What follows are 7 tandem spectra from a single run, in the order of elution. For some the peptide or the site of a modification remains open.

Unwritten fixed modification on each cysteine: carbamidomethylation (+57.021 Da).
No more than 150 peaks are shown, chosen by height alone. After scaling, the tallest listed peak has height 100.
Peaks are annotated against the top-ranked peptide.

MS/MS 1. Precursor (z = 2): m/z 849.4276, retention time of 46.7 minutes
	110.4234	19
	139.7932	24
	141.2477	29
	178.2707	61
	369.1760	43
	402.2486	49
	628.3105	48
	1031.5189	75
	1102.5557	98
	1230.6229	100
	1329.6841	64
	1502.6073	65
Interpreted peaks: 1230.6229 -> y12, 1102.5557 -> y11, 1031.5189 -> y10, 1329.6841 -> y13, 402.2486 -> y4, 369.1760 -> b4
Match: PDGVVQASEINADGIGR (very likely, 90%)
Modified residues: none | Calculated mass: 1696.8380 Da | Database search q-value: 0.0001

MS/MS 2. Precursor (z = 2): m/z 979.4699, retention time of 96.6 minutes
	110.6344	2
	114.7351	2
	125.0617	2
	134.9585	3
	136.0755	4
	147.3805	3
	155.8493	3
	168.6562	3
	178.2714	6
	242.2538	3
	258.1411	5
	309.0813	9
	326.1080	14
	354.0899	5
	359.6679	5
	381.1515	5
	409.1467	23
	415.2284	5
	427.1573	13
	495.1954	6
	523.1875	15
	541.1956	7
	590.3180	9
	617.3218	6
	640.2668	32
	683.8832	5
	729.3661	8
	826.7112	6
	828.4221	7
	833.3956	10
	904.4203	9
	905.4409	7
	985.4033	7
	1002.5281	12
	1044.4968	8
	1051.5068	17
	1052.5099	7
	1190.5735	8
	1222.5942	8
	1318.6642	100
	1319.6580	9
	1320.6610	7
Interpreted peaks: 1318.6642 -> y13, 640.2668 -> b6, 409.1467 -> b4-H2O, 1051.5068 -> y10, 523.1875 -> b5-H2O, 326.1080 -> b3, 427.1573 -> b4, 833.3956 -> y8, 309.0813 -> b3-NH3, 1319.6580 -> y13 13C, 904.4203 -> y9, 590.3180 -> y5, 1320.6610 -> y13 13C2, 1052.5099 -> y10 13C, 541.1956 -> b5, 258.1411 -> y2-NH3
Match: N(-17.03)NNTNVPGIFAAGDVTDQK (long shot, 15%); else NN(-17.03)NTNVPGIFAAGDVTDQK (long shot, 15%); else NNN(-17.03)TNVPGIFAAGDVTDQK (long shot, 15%)
Positional isomers that this scan does not fully resolve.

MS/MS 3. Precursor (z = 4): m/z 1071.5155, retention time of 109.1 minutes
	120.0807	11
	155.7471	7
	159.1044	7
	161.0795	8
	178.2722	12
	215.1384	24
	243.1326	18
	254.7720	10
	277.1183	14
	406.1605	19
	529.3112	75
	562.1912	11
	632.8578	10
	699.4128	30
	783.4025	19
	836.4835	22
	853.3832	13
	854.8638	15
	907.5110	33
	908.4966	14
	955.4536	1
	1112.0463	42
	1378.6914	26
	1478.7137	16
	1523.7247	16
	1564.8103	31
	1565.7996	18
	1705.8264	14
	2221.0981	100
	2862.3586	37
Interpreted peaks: 2221.0981 -> y20, 529.3112 -> y4, 907.5110 -> y8, 1564.8103 -> y14, 699.4128 -> y6, 1378.6914 -> y12, 215.1384 -> a2, 836.4835 -> y7, 406.1605 -> int(FEE), 243.1326 -> b2, 277.1183 -> int(FE), 120.0807 -> immonium F
Match: ELFEEYGAISAPIHDENFPGQTCISVNEEVAHGIPSK(+42.01)R (toss-up, 40%)

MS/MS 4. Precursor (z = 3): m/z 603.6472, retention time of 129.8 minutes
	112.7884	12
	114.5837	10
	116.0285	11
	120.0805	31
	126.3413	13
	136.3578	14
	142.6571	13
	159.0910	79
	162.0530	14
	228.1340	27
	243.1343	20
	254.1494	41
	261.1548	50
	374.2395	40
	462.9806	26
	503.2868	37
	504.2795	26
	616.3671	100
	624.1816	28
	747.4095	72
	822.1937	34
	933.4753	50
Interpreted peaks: 616.3671 -> y5, 159.0910 -> immonium W, 747.4095 -> b7, 933.4753 -> y7, 261.1548 -> y2, 254.1494 -> b3-H2O, 374.2395 -> y3, 503.2868 -> y4, 120.0805 -> immonium F, 228.1340 -> int(VQ), 243.1343 -> int(LE)
Match: ASLVQFTEWMLELNK (very likely, 90%)
Modified residues: none | Calculated mass: 1807.9179 Da | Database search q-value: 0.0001

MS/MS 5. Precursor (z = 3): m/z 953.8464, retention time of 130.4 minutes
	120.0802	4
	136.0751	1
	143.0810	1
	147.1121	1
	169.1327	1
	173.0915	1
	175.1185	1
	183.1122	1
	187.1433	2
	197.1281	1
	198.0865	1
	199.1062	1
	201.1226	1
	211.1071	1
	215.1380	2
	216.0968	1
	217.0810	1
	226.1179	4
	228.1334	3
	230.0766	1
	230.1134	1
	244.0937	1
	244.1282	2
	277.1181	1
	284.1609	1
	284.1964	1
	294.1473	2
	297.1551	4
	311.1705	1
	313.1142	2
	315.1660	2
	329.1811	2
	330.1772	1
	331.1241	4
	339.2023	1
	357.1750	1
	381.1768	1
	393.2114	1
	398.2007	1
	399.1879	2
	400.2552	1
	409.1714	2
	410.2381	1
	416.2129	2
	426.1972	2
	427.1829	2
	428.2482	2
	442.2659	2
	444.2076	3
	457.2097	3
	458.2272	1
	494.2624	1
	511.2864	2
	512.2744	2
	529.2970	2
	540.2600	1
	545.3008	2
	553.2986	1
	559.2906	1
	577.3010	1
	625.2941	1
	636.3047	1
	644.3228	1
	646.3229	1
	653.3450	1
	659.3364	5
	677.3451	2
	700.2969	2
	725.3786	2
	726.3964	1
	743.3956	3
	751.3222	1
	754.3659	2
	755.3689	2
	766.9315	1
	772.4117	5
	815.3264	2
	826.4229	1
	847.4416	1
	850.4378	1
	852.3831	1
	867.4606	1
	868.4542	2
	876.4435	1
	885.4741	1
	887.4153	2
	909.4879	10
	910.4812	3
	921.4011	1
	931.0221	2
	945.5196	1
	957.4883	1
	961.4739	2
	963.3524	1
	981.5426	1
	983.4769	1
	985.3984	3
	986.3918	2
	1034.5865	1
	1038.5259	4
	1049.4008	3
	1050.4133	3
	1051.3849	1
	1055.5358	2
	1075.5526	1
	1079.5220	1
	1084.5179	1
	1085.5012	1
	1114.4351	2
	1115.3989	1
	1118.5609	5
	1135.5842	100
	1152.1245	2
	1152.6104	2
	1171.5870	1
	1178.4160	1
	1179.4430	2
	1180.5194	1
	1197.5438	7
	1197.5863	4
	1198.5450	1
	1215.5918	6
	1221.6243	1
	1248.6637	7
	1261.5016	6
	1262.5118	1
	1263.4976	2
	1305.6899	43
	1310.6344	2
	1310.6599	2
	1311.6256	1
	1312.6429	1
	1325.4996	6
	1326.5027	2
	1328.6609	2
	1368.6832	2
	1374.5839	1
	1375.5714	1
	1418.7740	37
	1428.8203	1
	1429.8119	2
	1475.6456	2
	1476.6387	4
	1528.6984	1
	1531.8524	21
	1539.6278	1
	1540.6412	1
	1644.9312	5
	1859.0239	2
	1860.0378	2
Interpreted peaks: 1135.5842 -> y9, 1305.6899 -> y11, 1418.7740 -> y12, 1531.8524 -> y13, 909.4879 -> y7, 1248.6637 -> y10, 1215.5918 -> b11, 1118.5609 -> y9-NH3, 1644.9312 -> y14, 659.3364 -> y5, 1197.5863 -> b11-H2O, 1038.5259 -> y8, 331.1241 -> int(NN(+0.98)T), 228.1334 -> b2, 444.2076 -> b4, 426.1972 -> b4-H2O, 315.1660 -> a3, 329.1811 -> int(INT), 427.1829 -> b4-NH3, 545.3008 -> y4, 1152.1245 -> y20^2, 313.1142 -> int(NN(+0.98)T-H2O), 215.1380 -> int(TL), 1328.6609 -> b12, 1310.6599 -> b12-H2O, 887.4153 -> b8, 416.2129 -> a4, 442.2659 -> int(INTL), 187.1433 -> int(TL-CO), 201.1226 -> int(LS), 284.1964 -> int(IIG), 644.3228 -> b6, 540.2600 -> b5-NH3, 653.3450 -> y11^2, 183.1122 -> int(LS-H2O), 217.0810 -> int(N(+0.98)T), 230.0766 -> int(NN(+0.98)), 211.1071 -> b2-NH3, 311.1705 -> int(INT-H2O), 216.0968 -> int(NT), 175.1185 -> y1, 330.1772 -> y5^2, 198.0865 -> int(NT-H2O), 357.1750 -> int(NEI), 559.2906 -> y9-H2O^2, 244.0937 -> int(NE), 983.4769 -> b9-NH3, 197.1281 -> int(TL-H2O)
Match: LNN(+0.98)TLSNEINTLIIGIPEHLNQLER (very likely, 85%); else LN(+0.98)NTLSNEINTLIIGIPEHLNQLER (long shot, 5%)
Positional isomers that this scan does not fully resolve.
Modified residues: deamidation on N3 | Calculated mass: 2858.5138 Da | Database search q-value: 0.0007

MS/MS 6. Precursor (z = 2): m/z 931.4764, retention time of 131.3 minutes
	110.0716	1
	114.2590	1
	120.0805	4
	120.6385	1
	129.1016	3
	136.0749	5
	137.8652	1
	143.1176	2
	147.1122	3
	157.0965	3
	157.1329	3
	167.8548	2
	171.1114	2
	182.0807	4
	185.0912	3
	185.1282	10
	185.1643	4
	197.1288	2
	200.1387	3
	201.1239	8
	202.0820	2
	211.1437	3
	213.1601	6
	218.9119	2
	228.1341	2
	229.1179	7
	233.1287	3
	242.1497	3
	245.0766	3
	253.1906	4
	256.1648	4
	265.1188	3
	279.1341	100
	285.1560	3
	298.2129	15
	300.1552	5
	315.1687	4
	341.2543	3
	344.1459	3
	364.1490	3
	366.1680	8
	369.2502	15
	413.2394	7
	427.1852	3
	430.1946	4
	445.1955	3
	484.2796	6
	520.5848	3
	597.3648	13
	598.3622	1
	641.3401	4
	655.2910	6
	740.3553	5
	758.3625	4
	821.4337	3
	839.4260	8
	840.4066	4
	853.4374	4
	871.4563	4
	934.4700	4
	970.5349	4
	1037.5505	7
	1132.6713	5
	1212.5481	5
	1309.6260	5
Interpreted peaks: 279.1341 -> y2, 298.2129 -> b3, 369.2502 -> b4, 597.3648 -> b6, 185.1282 -> b2, 201.1239 -> int(TV), 366.1680 -> y3, 413.2394 -> int(IALD), 1037.5505 -> b10-H2O, 229.1179 -> int(LD), 213.1601 -> int(VL), 136.0749 -> immonium Y, 300.1552 -> int(ALD), 256.1648 -> int(AIA), 185.1643 -> int(VL-CO), 430.1946 -> int(LDNS), 182.0807 -> y1, 344.1459 -> int(DLD), 157.1329 -> a2, 185.0912 -> int(SP), 445.1955 -> int(DETV), 341.2543 -> a4, 245.0766 -> int(DE), 157.0965 -> int(SP-CO), 202.0820 -> int(NS)
Match: LAIALDLDETVLDNSPY (very likely, 90%)
Modified residues: none | Calculated mass: 1860.9357 Da | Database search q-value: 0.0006

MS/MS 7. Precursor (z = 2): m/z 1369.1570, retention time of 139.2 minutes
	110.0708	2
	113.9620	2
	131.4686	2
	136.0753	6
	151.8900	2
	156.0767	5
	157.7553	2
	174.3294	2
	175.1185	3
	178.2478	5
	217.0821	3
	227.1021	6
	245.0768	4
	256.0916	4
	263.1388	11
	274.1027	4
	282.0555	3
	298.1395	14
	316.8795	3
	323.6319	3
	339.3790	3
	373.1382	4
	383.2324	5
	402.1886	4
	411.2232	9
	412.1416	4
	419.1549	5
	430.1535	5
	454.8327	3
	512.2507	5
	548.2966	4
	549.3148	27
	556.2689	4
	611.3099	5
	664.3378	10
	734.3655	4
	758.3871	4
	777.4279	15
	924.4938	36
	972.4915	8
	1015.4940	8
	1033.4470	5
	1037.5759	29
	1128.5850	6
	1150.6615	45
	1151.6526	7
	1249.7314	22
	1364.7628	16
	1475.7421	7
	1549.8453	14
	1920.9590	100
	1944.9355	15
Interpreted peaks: 1015.4940 -> y9, 136.0753 -> immonium Y, 1128.5850 -> y10, 512.2507 -> y4, 611.3099 -> y5, 419.1549 -> b4-H2O, 156.0767 -> y1, 758.3871 -> y6, 734.3655 -> b7, 256.0916 -> b3-H2O, 274.1027 -> b3, 110.0708 -> immonium H
Match: DGTYILASETCAIDVLGAEFVQDIH (very likely, 90%)
Modified residues: only the fixed ones | Calculated mass: 2736.2953 Da | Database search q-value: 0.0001

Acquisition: This one is from Staphylococcus aureus. The study asks how Staphylococcus aureus maintains population fitness in stationary phase after growth with excess glucose, proposing that acetate-induced protein damage triggers ClpXP-dependent cell death by degrading antioxidant capacity. Proteomes of a clpP mutant and wild type were compared in stationary phase, with three biological replicates per group. The enzyme used for digestion was trypsin. Note that the instrument was Orbitrap Fusion Lumos.